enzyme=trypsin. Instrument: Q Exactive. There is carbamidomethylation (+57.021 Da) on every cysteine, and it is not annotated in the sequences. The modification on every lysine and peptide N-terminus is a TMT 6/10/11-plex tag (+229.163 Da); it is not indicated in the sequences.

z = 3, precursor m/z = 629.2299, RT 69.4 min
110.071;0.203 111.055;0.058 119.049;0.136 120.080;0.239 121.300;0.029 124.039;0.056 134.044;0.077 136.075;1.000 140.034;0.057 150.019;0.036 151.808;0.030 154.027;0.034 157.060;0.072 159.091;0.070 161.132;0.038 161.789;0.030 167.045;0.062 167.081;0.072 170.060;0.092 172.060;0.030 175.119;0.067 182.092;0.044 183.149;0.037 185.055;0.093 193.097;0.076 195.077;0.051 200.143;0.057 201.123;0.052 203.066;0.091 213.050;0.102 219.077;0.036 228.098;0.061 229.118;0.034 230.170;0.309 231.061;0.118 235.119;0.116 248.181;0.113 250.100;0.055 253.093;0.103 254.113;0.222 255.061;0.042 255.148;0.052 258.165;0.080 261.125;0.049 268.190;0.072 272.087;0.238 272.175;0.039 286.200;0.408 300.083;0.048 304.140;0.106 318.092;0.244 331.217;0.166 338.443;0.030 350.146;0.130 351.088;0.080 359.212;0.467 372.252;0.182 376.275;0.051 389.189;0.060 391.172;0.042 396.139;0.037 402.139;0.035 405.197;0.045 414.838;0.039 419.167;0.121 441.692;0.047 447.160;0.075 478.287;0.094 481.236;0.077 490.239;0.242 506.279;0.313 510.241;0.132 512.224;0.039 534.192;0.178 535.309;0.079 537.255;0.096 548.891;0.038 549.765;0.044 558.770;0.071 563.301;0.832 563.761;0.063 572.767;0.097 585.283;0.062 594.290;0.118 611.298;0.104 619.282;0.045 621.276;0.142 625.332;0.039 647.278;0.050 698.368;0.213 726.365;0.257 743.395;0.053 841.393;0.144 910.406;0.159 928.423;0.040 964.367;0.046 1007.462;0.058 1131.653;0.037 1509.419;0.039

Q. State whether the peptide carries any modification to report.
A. Yes, modified as follows: phosphorylation on S6 and phosphorylation on S12.

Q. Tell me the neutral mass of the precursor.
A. 1884.668 Da, found by subtracting 1.00728 from the m/z and multiplying the difference by 3.

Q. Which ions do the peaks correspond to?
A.
134.044 → y_1
359.212 → b_1
506.279 → b_2
563.301 → b_3
726.365 → b_4
841.393 → b_5
203.066 → y_2-H3PO4
318.092 → y_3-H3PO4
910.406 → b_6-H3PO4
1007.462 → b_7-H3PO4
572.767 → b_8-H3PO4^2+
331.217 → a_1
478.287 → a_2
535.309 → a_3
698.368 → a_4
201.123 → internal DL-CO
229.118 → internal DL
235.119 → internal PH
253.093 → internal HD
350.146 → internal PHD
110.071 → imm. H
120.080 → imm. F
136.075 → imm. Y
230.170 → cleaved tag

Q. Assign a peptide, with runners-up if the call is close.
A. EFGYDS(+79.97)PHDLDS(+79.97)D - 99%